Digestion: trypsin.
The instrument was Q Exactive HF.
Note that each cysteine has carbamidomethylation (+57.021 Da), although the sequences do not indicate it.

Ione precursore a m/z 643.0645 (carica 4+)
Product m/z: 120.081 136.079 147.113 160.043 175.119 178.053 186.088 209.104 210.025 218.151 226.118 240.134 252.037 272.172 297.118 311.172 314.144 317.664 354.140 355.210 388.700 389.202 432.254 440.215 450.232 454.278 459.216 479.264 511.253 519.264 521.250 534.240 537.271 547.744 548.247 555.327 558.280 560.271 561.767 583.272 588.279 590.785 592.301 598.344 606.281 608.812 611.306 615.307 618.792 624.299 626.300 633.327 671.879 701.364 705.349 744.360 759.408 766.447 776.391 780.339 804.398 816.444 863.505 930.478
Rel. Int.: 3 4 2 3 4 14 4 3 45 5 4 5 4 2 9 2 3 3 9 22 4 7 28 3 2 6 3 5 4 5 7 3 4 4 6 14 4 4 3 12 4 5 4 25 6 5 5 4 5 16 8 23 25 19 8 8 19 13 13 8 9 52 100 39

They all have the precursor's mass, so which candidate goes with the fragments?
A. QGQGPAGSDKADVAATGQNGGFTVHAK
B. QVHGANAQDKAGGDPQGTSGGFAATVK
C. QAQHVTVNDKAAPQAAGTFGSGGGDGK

A, that is, QGQGPAGSDKADVAATGQNGGFTVHAK. b and y ions that find a matching peak: 13 for A, 2 for B and 1 for C.

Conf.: firm, 99%
Marked peaks: y(1) 147.11; y(2) 218.15; y(3) 355.21; y(4) 454.28; y(5) 555.33; y(7) 759.41; y(8) 816.44; y(9) 930.48; y(11)++ 558.28; y(12)++ 608.81; b(2) 186.09; b(3) 314.14; b(13)++ 606.28; b(3)-NH3 297.12; b(4)-NH3 354.14; b(6)-H2O 521.25; b(9)-H2O 780.34; b(12)-H2O++ 547.74; b(12)-NH3++ 548.25; internal GPA 226.12; immonium F 120.08